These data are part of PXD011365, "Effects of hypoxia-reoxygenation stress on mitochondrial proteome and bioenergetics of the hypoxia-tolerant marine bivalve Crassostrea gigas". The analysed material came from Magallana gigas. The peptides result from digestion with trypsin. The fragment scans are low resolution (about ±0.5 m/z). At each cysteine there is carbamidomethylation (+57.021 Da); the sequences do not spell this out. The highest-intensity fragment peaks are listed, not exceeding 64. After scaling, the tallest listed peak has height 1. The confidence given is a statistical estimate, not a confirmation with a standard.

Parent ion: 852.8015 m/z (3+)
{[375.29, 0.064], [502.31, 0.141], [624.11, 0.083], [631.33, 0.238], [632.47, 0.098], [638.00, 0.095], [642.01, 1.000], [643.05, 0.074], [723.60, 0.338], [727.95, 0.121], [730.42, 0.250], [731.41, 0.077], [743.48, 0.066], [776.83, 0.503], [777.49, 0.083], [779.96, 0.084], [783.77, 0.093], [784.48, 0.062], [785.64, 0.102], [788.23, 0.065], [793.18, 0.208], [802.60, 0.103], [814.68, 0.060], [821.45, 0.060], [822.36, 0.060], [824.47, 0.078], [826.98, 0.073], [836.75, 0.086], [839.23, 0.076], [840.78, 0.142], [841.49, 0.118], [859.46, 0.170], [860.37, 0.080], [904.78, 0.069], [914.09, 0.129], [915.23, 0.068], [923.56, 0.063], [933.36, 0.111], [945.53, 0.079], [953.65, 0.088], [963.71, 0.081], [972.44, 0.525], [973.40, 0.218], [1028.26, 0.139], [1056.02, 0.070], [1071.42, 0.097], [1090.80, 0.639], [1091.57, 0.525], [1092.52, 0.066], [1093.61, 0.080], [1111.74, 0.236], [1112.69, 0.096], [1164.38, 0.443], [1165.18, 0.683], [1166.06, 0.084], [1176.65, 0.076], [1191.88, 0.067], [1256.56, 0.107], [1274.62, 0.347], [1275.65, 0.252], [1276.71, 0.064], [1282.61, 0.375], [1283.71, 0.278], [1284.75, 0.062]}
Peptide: EKILQVLESAYPNVLEVEDLVR, probability 99%
PTMs: none
Error: -0.8 ppm
Share of listed intensity explained: 53%
Bonds covered: 12 of 21
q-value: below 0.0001
Protein's organism: Magallana gigas
Ions assigned: 502.31 [y4]; 631.33 [y5]; 632.47 [y5 iso1]; 638.00 [b11^2]; 642.01 [y11^2]; 723.60 [y12^2]; 730.42 [y6]; 731.41 [y6 iso1]; 743.48 [b13^2]; 793.18 [b14^2]; 802.60 [y14^2]; 824.47 [b7]; 859.46 [y7]; 860.37 [y7 iso1]; 914.09 [b16^2]; 923.56 [y16^2]; 953.65 [b8]; 963.71 [b17^2]; 972.44 [y8]; 973.40 [y8 iso1]; 1028.26 [b18^2 or y18-H2O^2]; 1093.61 [y19^2 or b10-H2O]; 1111.74 [b10]; 1112.69 [b10 iso1]; 1191.88 [b21^2]; 1274.62 [b11]; 1275.65 [b11 iso1]; 1282.61 [y11]; 1283.71 [y11 iso1]